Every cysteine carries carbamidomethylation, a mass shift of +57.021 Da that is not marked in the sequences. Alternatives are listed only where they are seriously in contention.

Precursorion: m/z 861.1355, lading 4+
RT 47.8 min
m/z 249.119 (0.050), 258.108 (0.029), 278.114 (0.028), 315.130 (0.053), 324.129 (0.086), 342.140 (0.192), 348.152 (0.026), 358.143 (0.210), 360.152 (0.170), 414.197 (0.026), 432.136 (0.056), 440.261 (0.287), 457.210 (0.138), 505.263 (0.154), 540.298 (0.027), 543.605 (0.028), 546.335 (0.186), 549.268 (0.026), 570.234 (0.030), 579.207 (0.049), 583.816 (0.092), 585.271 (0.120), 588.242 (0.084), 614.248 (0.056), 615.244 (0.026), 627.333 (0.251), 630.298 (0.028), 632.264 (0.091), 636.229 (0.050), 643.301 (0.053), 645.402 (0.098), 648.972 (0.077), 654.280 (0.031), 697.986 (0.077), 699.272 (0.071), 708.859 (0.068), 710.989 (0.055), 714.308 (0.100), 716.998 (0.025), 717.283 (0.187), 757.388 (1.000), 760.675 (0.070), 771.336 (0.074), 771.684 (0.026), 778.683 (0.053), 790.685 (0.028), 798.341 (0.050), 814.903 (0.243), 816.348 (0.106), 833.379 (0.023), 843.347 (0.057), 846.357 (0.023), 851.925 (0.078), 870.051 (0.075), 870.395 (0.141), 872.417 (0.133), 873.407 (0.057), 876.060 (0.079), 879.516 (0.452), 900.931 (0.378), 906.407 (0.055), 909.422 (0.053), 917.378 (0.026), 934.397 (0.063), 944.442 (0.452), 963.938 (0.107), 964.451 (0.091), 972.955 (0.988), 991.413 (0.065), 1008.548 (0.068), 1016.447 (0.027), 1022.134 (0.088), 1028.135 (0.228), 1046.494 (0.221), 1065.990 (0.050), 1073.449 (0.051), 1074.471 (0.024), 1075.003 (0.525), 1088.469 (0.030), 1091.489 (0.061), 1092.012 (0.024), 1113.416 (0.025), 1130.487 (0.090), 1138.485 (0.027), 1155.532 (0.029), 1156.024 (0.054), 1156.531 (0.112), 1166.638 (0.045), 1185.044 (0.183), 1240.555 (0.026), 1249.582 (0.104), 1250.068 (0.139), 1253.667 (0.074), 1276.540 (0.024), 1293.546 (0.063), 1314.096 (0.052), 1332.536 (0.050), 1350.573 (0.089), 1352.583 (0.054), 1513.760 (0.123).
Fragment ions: y5 (546.335) | y6 +V (645.402) | y8 +PH (879.516) | y8++ (440.261) | y9 +E (1008.548) | y10++ +A (540.298) | y11 +S (1166.638) | y11++ (583.816) | y12 +S (1253.667) | y12++ (627.333) | y13++ +Y (708.859) | y14 +P (1513.760) | y14++ (757.388) | y14+++ (505.263) | y15++ +D (814.903) | y15+++ (543.605) | y16++ +D (872.417) | y17++ +G (900.931) | y18++ +S (944.442) | y19++ +G (972.955) | y19+++ (648.972) | y20++ +F (1046.494) | y20+++ (697.986) | y21++ +G (1075.003) | y21+++ (716.998) | y22++ +Y (1156.531) | y23++ +G (1185.044) | y24++ +E (1249.582) | y24+++ (833.379) | y25+++ +Q (876.060) | y29+++ (1028.135) | b4 (360.152) | b5 +P (457.210) | b6 +M (588.242) | b7 +E (717.283) | b8 +V (816.348) | b10 +QE (1073.449) | b11 +G (1130.487) | b12 +Y (1293.546) | b13 +G (1350.573) | y19-H2O++ (963.938) | y19-NH3++ (964.451) | y21-H2O++ (1065.990) | y24-H2O++ (1240.555) | b4-H2O (342.140) | b6-H2O (570.234) | b7-H2O (699.272) | b8-H2O (798.341) | b12-NH3 (1276.540) | b13-H2O (1332.536) | internal QE (258.108) | internal GYG (278.114) | internal QEG (315.130) | internal PYS (348.152) | internal PME (358.143) | internal VQEG (414.197) | internal PMEVQ (585.271) | internal PMEVQE (714.308)
Match: GSSQPMEVQEGYGFGSGDDPYSSAEPHVSGVKR
Conf.: 0.99
PTMs: none | Chemical formula: C146H217N41O54S | Theoretical neutral mass: 3440.5215 Da | Mass error: -2.5 ppm | Peptide ends: one end was not made by the enzyme | Stretches of unproven order: G1-Q4, P26-H27, S29-R33

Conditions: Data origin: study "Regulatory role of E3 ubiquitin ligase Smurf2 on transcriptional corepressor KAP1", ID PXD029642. The sample comes from Homo sapiens. Sample details: strain: HEK293T; material: cells; genotype: FLAG-KAP1 overexpression. Proteins were subjected to digestion with trypsin. Spectra from Q Exactive, fragmentation method HCD.